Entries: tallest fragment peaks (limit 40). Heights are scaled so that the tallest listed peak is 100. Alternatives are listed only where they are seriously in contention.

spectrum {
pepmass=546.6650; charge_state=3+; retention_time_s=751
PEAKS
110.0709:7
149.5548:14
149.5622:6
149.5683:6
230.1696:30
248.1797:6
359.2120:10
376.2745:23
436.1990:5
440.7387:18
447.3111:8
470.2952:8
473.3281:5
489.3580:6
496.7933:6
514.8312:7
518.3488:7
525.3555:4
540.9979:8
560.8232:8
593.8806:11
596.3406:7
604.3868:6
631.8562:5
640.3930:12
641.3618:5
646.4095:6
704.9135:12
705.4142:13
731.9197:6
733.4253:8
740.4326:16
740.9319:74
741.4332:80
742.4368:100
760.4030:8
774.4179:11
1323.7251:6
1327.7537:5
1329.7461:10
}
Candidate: (+229.16)-EFK(+229.16)EQAAK(+229.16), probability 0.99
Molecular formula: C66[13C]12H127N14[15N]3O20
Error: -1.5 ppm
Explained intensity: 21%
Source protein: Nucleoporin NSP1 (NSP1, G0SBQ3)
Protein positions: 484-491
Measured neutral mass: 1636.973 Da
Residues whose order the peaks leave open: F2-E4
Ions assigned: 230.1696 whole tag; 376.2745 y(1); 640.3930 y(7) 2+; 359.2120 b(1); 560.8232 b(5) 2+; 447.3111 y(2); 518.3488 y(3); 596.3406 b(6) 2+; 496.7933 b(4) 2+; 646.4095 y(4); 631.8562 b(7) 2+

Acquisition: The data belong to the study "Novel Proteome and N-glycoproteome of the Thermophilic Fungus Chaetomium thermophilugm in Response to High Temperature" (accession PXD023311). Material from Thermochaetoides thermophila was analysed. Sample details: strain: CGMCC 3.17990; material: mycelium; medium: CCM medium; time: 3 days growth; temperature: 30, 50 and 55 °C mixed in one TMT set; fraction: 2. Cleavage enzyme: trypsin. The spectra come from Q Exactive Plus, and fragmentation was by HCD.